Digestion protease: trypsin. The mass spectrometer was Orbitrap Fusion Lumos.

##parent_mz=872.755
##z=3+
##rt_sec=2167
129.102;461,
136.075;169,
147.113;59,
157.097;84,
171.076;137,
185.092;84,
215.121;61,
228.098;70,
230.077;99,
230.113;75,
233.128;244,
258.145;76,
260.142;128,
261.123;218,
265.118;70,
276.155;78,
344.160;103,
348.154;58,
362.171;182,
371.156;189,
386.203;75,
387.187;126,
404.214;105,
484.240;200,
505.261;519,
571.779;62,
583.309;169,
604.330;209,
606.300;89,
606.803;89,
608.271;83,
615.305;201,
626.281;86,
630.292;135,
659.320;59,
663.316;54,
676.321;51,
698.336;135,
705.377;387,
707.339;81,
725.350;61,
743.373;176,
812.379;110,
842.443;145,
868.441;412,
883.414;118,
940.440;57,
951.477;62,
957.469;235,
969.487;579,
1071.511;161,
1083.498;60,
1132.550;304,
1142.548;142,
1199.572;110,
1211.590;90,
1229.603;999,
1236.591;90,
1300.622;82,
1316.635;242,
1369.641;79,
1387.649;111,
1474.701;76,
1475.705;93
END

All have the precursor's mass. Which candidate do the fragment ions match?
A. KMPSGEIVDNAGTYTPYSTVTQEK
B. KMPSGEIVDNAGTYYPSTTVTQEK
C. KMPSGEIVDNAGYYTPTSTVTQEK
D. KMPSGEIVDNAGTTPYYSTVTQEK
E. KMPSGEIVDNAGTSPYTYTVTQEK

Option: E; peptide: KMPSGEIVDNAGTSPYTYTVTQEK. The b and y ion matches total 18 for A, 18 for B, 16 for C, 18 for D and 24 for E.

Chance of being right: 99%
Matched peaks:
ion	m/z
y1-H2O	129.102
immonium Y	136.075
y1	147.113
int. PS-CO	157.097
int. PS	185.092
int. DN	230.077
int. TQ	230.113
int. PY-CO	233.128
y2-H2O	258.145
b2	260.142
int. PY	261.123
int. YT	265.118
y2	276.155
int. PYT-H2O	344.160
int. SPY	348.154
int. PYT	362.171
int. PSGE	371.156
y3-H2O	386.203
y3-NH3	387.187
y3	404.214
int. PSGEI	484.240
y4	505.261
b11++	571.779
int. PSGEIV	583.309
y5	604.330
y10-H2O++	606.300
y10-H2O++ isotope	606.803
y10++	615.305
int. PYTYT	626.281
b6	630.292
y6	705.377
int. PYTYTV	725.350
b7	743.373
b8	842.443
y7	868.441
b9-NH3	940.440
y8-H2O	951.477
b9	957.469
y8	969.487
b10	1071.511
y9	1132.550
b11	1142.548
b12	1199.572
y10-H2O	1211.590
y10	1229.603
b13	1300.622
y11	1316.635
b14-H2O	1369.641
b14	1387.649
y13	1474.701
y13 isotope	1475.705